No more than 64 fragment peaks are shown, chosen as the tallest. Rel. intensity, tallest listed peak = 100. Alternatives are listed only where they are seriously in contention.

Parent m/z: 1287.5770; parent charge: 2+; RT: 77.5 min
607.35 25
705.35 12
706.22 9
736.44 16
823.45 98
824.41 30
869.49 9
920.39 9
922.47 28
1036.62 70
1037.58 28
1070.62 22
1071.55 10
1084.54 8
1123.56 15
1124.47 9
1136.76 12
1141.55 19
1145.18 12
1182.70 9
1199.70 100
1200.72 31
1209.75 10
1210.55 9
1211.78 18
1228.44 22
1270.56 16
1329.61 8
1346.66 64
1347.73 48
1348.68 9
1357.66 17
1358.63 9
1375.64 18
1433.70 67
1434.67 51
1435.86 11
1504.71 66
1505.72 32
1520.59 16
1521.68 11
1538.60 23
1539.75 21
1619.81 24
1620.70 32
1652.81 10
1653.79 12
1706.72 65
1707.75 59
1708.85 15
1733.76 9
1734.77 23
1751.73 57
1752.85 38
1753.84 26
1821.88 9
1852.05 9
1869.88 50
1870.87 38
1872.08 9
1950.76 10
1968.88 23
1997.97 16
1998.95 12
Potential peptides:
- VGEQYQYSDASFYNVSEFLN[+0.9840]GR - probable
Theoretical neutral mass: 2573.1347 Da; Precursor error: +1.9 ppm; Source protein: GDSL-like Lipase/Acylhydrolase (SAMN02745229_02877, A0A1M6A4P7); Residues: 147-168; Measured neutral mass: 2573.139 Da
Interpreted peaks:
1199.70  y10
823.45  y7
1036.62  y9
1433.70  y12
1504.71  y13
1706.72  y15
1346.66  y11
1707.75  y15 iso1
1751.73  b15
1434.67  y12 iso1
1869.88  y16
1347.73  y11 iso1
1752.85  b15 iso1
1870.87  y16 iso1
1505.72  y13 iso1
1200.72  y10 iso1
824.41  y7 iso1
922.47  y8
1037.58  y9 iso1
607.35  y5
1619.81  y14
1734.77  b15-NH3
1538.60  b13
1070.62  b9
1228.44  b11
1539.75  b13 iso1
1141.55  b10
1375.64  b12
1357.66  b12-H2O
1997.97  y17
1520.59  b13-H2O
736.44  y6
1123.56  b10-H2O
1145.18  y19 2+
1998.95  y17 iso1
1653.79  b14 iso1
705.35  b6
1209.75  y20 2+
1071.55  b9 iso1
1950.76  b17-NH3
1652.81  b14
1733.76  b15-H2O
1358.63  b12-H2O iso1
1821.88  b16-NH3
1329.61  y11-NH3

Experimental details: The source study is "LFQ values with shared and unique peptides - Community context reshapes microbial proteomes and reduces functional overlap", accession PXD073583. Sample conditions: medium: YCFA medium. The enzyme used for digestion was trypsin. The peptide ions were fragmented by CID. MS2 resolution: low (0.5 m/z tolerance).